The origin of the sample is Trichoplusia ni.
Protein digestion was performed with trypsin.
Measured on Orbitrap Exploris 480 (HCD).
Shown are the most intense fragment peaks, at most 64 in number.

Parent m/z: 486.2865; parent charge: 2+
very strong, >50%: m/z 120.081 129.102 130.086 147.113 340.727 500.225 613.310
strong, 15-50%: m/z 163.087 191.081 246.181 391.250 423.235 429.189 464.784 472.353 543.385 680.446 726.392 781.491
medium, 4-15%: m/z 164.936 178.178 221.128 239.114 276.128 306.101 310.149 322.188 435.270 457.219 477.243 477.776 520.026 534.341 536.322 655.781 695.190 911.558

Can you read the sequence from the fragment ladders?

The neutral mass calculated from the precursor m/z 486.2865 and charge 2+ is 970.558 Da.

In the y series, reading runs from the C-terminus and begins at water plus a proton (19.018):
y1 147.113: +128.095 = K
y2 246.181: +99.068 = V
y4 472.353: +226.172 = a gap consistent with L/I + L/I
y5 543.385: +71.032 = A
y6 680.446: +137.061 = H
y7 781.491: +101.045 = T
Gap from the last y ion to MH+: 190.07 = F with the terminal +43.01

b series, N-terminal residue first, counted from a proton (1.007):
b1 191.081: +190.074 = F with the terminal +43.01
b3 429.189: +238.108 = a gap, perhaps H + T
b4 500.225: +71.036 = A
b5 613.310: +113.085 = L/I
b6 726.392: +113.082 = L/I
(MH+ - H2O) less the final b ion: 227.16 = a gap, perhaps K + V

Match: (carb)-FTHALIVK, calculated mass 970.560 Da. Telling L from I takes more than these masses.

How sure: 90%
Marked peaks: 120.081 [F immonium] | 129.102 [y_1-H2O] | 130.086 [y_1-NH3] | 147.113 [y_1] | 163.087 [a_1] | 191.081 [b_1] | 239.114 [internal TH] | 246.181 [y_2] | 310.149 [internal THA] | 322.188 [internal HAL] | 340.727 [y_6++] | 391.250 [y_7++] | 423.235 [internal THAL] | 429.189 [b_3] | 435.270 [internal HALI] | 472.353 [y_4] | 477.776 [precursor-NH3++] | 500.225 [b_4] | 543.385 [y_5] | 613.310 [b_5] | 680.446 [y_6] | 726.392 [b_6] | 781.491 [y_7]